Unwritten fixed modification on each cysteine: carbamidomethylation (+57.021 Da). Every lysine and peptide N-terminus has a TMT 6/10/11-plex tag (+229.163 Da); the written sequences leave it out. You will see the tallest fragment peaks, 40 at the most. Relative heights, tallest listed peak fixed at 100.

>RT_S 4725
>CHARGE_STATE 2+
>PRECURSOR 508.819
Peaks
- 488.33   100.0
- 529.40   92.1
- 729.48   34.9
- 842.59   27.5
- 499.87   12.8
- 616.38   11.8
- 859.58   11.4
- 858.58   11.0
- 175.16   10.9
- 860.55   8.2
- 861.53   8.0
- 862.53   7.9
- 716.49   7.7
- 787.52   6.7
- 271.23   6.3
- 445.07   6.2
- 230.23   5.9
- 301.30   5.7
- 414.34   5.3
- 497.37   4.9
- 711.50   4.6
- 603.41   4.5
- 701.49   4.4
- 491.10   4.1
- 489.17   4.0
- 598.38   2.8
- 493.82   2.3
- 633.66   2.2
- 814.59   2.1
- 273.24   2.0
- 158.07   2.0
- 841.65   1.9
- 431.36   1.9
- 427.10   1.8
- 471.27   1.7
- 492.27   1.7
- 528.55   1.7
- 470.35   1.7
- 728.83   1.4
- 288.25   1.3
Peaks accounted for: [(175.16, "y1"), (271.23, "y2-NH3"), (273.24, "a1"), (288.25, "y2"), (301.30, "b1"), (414.34, "b2"), (470.35, "y4-H2O"), (488.33, "y4"), (489.17, "y4 isotope"), (499.87, "parent-H2O^2"), (529.40, "b3"), (598.38, "b4-H2O"), (603.41, "y5"), (616.38, "b4"), (701.49, "a5"), (711.50, "b5-H2O"), (716.49, "y6"), (729.48, "b5"), (814.59, "a6"), (842.59, "b6")]
Candidate: ALDSILR
Estimated confidence: 65%
Also possible: ALDSIIR, 25%; AIDSILR, 5%; ALDSLIR, 5%
The I/L forms fit the peaks equally well.

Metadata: Biological source: Homo sapiens. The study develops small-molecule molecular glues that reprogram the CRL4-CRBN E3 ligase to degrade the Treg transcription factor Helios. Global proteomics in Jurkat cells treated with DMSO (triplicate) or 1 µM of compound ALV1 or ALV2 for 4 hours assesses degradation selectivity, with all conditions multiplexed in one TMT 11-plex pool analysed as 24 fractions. Sample conditions: run type: fraction series; strain: Jurkat; material: cells; health: T-cell acute lymphoblastic leukemia cell line; time: 4 hours; tmt channels: vehicle (DMSO) x3, ALV1 1 µM, ALV2 1 µM; fraction: 11. Digest: trypsin. Instrument: Orbitrap Fusion Lumos, CID. Fragment m/z values are accurate only to about 0.5.